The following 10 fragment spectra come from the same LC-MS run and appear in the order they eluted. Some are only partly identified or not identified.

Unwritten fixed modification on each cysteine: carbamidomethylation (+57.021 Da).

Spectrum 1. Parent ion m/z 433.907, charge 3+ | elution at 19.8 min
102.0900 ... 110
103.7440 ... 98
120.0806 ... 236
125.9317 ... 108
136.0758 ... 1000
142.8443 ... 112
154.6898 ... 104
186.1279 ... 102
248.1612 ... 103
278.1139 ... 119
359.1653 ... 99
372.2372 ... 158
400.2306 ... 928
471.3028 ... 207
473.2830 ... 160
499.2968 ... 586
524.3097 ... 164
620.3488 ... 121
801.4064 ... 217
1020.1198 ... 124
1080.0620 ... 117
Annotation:
248.16: y2 +TK
524.31: y4 +YL
801.41: y6 +YN
400.23: b4
499.30: b5 +V
620.35: y5-H2O
372.24: a4
471.30: a5
278.11: YN internal
136.08: imm Y
Best candidate: RATAVYNYLTK, probability 90%
Formula: C59H94N16O17 | Backbone bonds with an ion: 4 of 10 | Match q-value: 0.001

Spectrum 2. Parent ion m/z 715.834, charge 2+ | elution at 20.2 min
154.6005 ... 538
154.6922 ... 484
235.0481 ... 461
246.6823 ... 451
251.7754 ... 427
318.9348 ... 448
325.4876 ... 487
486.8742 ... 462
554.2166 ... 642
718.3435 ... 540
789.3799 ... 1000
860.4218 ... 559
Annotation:
718.34: y8
789.38: y9 +A
860.42: y10 +A
554.22: b5-NH3
Best candidate: QDAQQAADSAGAAAR, probability 60%

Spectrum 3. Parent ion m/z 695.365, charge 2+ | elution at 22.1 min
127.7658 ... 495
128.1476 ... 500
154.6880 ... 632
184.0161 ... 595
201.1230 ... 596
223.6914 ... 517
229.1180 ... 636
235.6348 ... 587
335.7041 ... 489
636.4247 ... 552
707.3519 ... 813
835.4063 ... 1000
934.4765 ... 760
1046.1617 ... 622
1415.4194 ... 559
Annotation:
707.35: y7
835.41: y8 +Q
934.48: y9 +V
229.12: b2 +VE
201.12: a2
Best candidate: VELNVQSDSVTAK, probability 90%
Formula: C58H100N16O23 | Backbone bonds with an ion: 4 of 12 | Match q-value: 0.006

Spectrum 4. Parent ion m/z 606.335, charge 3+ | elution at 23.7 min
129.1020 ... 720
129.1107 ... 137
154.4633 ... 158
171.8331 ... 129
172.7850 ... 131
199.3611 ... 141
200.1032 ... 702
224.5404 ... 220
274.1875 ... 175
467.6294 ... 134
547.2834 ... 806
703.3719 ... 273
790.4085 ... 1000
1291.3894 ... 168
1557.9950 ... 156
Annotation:
274.19: y2 +VR
547.28: y5 +SGE
703.37: y7 +GV
790.41: y8 +S
200.10: b2 +AQ
Best candidate: AQFVKPVTGVSGVSGEVR, probability 90%
Formula: C80H133N23O25 | Backbone bonds with an ion: 5 of 17 | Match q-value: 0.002

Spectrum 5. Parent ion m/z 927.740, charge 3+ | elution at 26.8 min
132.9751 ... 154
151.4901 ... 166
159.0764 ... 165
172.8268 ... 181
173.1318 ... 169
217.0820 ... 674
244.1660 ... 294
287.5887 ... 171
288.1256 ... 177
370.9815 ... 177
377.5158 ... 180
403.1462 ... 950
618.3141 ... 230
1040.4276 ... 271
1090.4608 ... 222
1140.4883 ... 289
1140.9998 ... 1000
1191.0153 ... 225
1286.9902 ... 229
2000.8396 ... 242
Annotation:
244.17: y2 +PK
217.08: b2 +TD
403.15: b4 +AD
1090.46: b11-H2O
159.08: GT internal
Best candidate: TDADVTVDYAGTHGNCDVTNCIGTPK, probability 60%

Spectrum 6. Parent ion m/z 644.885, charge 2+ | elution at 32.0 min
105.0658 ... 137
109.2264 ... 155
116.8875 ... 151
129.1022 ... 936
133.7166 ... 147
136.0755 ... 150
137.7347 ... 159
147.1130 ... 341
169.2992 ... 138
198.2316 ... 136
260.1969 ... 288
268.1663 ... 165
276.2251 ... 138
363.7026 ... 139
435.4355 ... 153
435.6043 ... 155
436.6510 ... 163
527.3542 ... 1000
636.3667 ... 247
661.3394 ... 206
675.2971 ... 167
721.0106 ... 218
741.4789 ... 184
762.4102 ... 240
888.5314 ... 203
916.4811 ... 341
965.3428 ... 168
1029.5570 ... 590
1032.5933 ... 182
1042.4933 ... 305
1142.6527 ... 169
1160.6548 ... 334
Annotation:
147.11: y1 +K
260.20: y2 +L
527.35: y5 +PGL
741.48: y7 +TL
1032.59: y10 +GSF
1160.65: y12 +GA
762.41: b8
916.48: b10 +PG
1029.56: b11 +L
1142.65: b12 +L
129.10: y1-H2O
636.37: precursor-NH3^2
Best candidate: KGAGSFTLPGLLK, probability 99%
Formula: C60H101N15O16 | Backbone bonds with an ion: 7 of 12 | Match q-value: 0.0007

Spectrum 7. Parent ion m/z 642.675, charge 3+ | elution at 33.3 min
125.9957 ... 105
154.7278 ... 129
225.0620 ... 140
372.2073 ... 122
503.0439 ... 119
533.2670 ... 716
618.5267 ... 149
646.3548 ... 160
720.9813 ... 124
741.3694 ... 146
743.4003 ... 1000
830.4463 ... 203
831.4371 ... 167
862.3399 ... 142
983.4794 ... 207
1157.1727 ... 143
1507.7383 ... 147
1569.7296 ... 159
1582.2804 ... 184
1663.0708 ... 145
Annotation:
533.27: y5
646.35: y6 +L
743.40: y7 +P
372.21: y7^2
830.45: y8 +S
741.37: b7
983.48: b9 +IE
Best candidate: GQYGHVVIELSPLTAADR, probability 45%; or GQYGHVVIELSPITAADR, probability 45%
Mass alone cannot separate the I and L versions.

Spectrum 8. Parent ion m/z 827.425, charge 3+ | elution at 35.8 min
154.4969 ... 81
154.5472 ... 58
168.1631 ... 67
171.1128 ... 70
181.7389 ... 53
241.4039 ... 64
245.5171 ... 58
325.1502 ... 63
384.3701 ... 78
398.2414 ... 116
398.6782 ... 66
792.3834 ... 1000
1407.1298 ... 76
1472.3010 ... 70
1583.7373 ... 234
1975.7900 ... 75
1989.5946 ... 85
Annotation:
1583.74: y15
792.38: y15^2
171.11: b2 +AV
398.24: b4 +IN
Best candidate: AVINIGESIPSGTCIESNAHALAR, probability 60%

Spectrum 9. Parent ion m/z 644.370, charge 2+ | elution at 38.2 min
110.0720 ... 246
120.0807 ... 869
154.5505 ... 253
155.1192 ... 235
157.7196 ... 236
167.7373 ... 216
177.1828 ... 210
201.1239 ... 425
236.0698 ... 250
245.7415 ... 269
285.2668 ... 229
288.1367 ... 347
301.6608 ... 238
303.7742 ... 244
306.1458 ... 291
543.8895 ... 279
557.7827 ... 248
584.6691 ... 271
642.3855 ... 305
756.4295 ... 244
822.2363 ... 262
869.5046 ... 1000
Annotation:
642.39: y6
756.43: y7 +N
869.50: y8 +I
306.15: b3 +GTF
288.14: b3-H2O
120.08: imm F
Best candidate: GTFIINPEGVIK, probability 90%
Formula: C60H98N14O17 | Backbone bonds with an ion: 4 of 11 | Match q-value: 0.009

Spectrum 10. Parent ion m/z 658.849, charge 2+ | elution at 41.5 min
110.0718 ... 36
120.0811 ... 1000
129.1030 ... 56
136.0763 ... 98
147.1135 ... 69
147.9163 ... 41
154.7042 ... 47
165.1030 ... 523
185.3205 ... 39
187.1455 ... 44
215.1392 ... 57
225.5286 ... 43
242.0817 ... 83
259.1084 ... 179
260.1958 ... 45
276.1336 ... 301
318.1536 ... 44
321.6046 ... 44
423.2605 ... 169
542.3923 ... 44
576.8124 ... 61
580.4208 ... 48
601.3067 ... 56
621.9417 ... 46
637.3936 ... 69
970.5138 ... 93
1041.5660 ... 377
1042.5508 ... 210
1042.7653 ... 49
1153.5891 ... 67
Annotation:
147.11: y1 +K
260.20: y2 +L
423.26: y3 +Y
637.39: y5 +TL
970.51: y8 +DAF
1041.57: y9 +A
276.13: b2 +FQ
129.10: y1-H2O
259.11: b2-NH3
187.15: TL-CO internal
215.14: TL internal
120.08: imm F
136.08: imm Y
Best candidate: FQADAFTLYLK, probability 95%
Formula: C64H93N13O17 | Backbone bonds with an ion: 6 of 10 | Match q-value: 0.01

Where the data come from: For digestion, trypsin was used. The fragmentation method was HCD, and the measurements were made on Q Exactive.